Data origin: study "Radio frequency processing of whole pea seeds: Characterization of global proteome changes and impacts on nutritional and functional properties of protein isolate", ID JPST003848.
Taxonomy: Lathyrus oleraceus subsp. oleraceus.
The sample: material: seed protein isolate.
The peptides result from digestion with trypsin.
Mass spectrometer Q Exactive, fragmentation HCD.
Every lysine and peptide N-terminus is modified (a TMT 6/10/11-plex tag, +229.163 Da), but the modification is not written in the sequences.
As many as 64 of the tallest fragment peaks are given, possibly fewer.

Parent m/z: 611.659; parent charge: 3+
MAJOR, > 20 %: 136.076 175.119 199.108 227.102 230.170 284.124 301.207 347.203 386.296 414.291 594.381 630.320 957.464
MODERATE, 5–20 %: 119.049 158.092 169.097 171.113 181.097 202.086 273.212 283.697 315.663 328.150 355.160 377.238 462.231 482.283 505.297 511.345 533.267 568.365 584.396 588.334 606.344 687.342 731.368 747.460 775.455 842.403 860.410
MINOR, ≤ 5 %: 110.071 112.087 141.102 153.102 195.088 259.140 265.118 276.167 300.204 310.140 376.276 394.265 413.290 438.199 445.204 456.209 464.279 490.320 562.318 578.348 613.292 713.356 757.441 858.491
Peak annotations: 112.087 (imm R-17), 136.076 (imm Y), 141.102 (internal-PA-28), 158.092 (y1-17), 169.097 (internal-PA), 171.113 (internal-PT-28), 175.119 (y1), 181.097 (internal-PT-18), 199.108 (internal-PT), 227.102 (internal-PE), 230.170 (tag ion), 259.140 (y2-17), 265.118 (internal-TY), 273.212 (a1), 276.167 (y2), 284.124 (internal-PAD), 301.207 (b1), 310.140 (internal-TPE-18), 315.663 (y6^2+), 328.150 (internal-TPE), 347.203 (y3), 355.160 (internal-PADA), 386.296 (a2), 414.291 (b2), 445.204 (y4-17), 456.209 (internal-PADAT), 462.231 (y4), 511.345 (b3), 533.267 (y5), 594.381 (b4-18), 613.292 (y6-17), 630.320 (y6), 713.356 (y7-18), 731.368 (y7), 747.460 (a5), 757.441 (b5-18), 775.455 (b5), 842.403 (y8-18), 858.491 (b6-18), 860.410 (y8), 957.464 (y9)
Putative peptide: ALPTYTPETPADATR, confident
Mods: only the fixed ones
Molecular formula: C78[13C]4H130N19[15N]O27
Calculated monoisotopic mass: 1831.9519 Da
Bond coverage: 13 of 14
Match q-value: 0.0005
From protein: transketolase (KIW84_066448, A0A9D4WI64)
Residues: 415-429
Observed mass: 1831.955 Da